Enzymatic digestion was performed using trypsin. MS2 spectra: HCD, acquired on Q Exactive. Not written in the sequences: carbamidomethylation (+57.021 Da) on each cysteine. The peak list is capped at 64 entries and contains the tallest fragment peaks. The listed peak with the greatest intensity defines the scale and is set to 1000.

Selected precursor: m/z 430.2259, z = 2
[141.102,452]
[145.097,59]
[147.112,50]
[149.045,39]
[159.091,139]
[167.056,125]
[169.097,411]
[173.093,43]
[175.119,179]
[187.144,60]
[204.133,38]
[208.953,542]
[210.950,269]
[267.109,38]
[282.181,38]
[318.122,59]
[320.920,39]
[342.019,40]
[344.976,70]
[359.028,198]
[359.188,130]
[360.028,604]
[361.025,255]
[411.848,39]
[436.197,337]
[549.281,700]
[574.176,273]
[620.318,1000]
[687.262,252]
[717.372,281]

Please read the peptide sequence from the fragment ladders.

The precursor, m/z 430.2259 with charge state 2+, has neutral mass 858.437 Da.

The y series is read from the C-terminus and starts from water plus a proton (19.018):
y1 175.119: +156.101 = R
y3 436.197: +261.078 = a gap that fits C(+57.02) + T, or M(+15.99) + N (order open)
y4 549.281: +113.084 = L/I
y5 620.318: +71.037 = A
y6 717.372: +97.054 = P
Spacing between the final y ion and MH+: 142.07 = perhaps A + A

Reading, N- to C-terminus: (142.07 Da)PAL(261.078 Da)R (unresolved stretches are given as masses). I and L are not distinguished.

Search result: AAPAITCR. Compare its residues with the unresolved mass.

Gap 142.07 -> AA (142.074)
Gap 261.078 -> TC[Carbamidomethyl] (261.078)
The whole peptide comes to 858.438 Da, against 858.437 measured.

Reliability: secure
Explained peaks:
y1	175.12
y3	436.20
y4	549.28
y5	620.32
y6	717.37
y6 2+	359.19
y2-NH3	318.12
internal PAI	282.18